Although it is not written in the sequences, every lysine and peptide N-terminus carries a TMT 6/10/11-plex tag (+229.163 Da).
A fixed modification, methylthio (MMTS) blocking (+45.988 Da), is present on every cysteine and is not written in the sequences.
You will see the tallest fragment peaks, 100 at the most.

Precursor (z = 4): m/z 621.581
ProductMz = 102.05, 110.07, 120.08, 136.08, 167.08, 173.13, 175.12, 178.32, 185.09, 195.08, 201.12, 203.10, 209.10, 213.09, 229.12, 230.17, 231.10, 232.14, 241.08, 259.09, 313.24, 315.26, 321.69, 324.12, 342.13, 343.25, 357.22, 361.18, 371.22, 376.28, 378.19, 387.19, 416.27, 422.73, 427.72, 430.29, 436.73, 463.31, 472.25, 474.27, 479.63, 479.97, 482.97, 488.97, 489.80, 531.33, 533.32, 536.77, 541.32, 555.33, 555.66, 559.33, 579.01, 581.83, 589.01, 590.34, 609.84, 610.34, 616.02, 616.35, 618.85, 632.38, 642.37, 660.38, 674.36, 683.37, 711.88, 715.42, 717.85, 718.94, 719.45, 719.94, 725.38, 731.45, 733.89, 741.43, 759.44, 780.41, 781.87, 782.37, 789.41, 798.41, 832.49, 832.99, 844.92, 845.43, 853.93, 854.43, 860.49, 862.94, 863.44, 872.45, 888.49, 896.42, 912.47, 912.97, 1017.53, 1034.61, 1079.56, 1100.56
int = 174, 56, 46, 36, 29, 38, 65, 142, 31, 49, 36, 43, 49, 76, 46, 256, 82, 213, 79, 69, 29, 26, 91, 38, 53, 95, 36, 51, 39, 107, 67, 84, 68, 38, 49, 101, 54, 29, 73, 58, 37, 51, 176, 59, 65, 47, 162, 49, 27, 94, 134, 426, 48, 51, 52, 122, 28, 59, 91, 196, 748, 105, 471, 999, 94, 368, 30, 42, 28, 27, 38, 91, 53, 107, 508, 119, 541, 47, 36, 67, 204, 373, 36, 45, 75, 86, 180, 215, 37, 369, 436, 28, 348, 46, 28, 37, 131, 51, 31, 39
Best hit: LSETVEETEGNSFKLEGR
Assignment confidence: 99%
Mods: only the fixed ones; Explained intensity: 75%; Cleavages seen: 17 of 17
Peaks accounted for:
Imm-E: 102.05
Imm-F: 120.08
int. TV-CO: 173.13
y1: 175.12
int. TV: 201.12
int. ET-CO: 203.10
int. ET-H2O: 213.09
int. VE: 229.12
intact tag: 230.17
int. ET: 231.10
y2: 232.14
int. EE-H2O: 241.08
int. EE: 259.09
a1: 315.26
b1: 343.25
y3: 361.18
y5^2: 416.27
b2: 430.29
y4: 474.27
y6^2: 489.80
a3: 531.33
y7^2: 533.32
b3-H2O: 541.32
b3: 559.33
y8-NH3^2: 581.83
y8^2: 590.34
y9-H2O^2: 609.84
y9-NH3^2: 610.34
y9^2: 618.85
a4: 632.38
b4-H2O: 642.37
b4: 660.38
y10-H2O^2: 674.36
y10^2: 683.37
y11-NH3^2: 725.38
a5: 731.45
y11^2: 733.89
b5-H2O: 741.43
b5: 759.44
y12-H2O^2: 789.41
y12^2: 798.41
y13-H2O^2: 853.93
y13-H2O^2 M+1: 854.43
a6: 860.49
y13^2: 862.94
y13^2 M+1: 863.44
b6: 888.49
y14^2: 912.47
y14^2 M+1: 912.97
b7: 1017.53
b8-H2O: 1100.56

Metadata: The sample material stems from Mus musculus. The sample: strain: C57BL/6J; material: quadriceps muscle; extract: TiO2 phosphopeptide enrichment (acetyl-lysine flow-through); sex: male; mixed groups: young, aged, aged + Corylin, pooled reference. Proteolysis: trypsin. Measurements were performed with Orbitrap Fusion Lumos as the instrument.